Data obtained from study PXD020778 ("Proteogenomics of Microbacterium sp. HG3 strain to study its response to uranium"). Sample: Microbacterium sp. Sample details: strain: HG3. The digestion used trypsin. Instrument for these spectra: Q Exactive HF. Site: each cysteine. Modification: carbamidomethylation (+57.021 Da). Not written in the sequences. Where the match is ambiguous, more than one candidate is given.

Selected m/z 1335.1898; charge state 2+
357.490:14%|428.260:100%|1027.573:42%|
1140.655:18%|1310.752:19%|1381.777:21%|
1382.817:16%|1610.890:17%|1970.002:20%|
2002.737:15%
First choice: MVNEQVTEEDIAAVIAAWTGIPVGR (60%)
Neutral mass: 2668.365 Da
Peak identities:
- y(4), 428.260
- y(10), 1027.573
- y(11), 1140.655
- y(13), 1310.752
- y(14), 1381.777